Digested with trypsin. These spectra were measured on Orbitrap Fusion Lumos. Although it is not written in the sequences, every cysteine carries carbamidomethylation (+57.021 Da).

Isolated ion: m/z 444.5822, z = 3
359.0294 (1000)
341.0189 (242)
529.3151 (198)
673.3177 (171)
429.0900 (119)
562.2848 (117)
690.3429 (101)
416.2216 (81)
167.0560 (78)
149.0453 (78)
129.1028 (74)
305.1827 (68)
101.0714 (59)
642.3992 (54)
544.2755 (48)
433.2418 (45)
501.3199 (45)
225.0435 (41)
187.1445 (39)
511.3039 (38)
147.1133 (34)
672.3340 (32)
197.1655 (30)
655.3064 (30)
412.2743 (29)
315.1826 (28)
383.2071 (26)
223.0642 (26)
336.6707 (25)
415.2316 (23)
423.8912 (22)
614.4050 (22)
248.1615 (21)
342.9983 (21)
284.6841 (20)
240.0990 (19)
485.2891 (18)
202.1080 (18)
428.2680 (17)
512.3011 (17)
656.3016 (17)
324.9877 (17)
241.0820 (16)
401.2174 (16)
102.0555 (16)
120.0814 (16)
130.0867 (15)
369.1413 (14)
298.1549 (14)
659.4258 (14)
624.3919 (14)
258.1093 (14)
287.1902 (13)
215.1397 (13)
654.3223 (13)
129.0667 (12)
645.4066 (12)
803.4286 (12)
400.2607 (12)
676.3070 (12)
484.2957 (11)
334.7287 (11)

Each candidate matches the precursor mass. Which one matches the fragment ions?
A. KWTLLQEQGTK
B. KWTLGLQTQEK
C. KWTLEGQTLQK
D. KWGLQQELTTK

Option: A; peptide: KWTLLQEQGTK.

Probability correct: 0.99
Assignments: b4 = 529.3151, y6-NH3 = 673.3177, y5 = 562.2848, y6 = 690.3429, y1-H2O = 129.1028, y3 = 305.1827, Q immonium = 101.0714, b5 = 642.3992, y5-H2O = 544.2755, y4 = 433.2418, a4 = 501.3199, b4-H2O = 511.3039, y1 = 147.1133, y6-H2O = 672.3340, b2 = 315.1826, internal-WTL-H2O = 383.2071, y6-H2O++ = 336.6707, y4-H2O = 415.2316, a5 = 614.4050, y2 = 248.1615, internal-WTL = 401.2174, E immonium = 102.0555, y1-NH3 = 130.0867, b2-NH3 = 298.1549, b5-H2O = 624.3919, a2 = 287.1902, y7 = 803.4286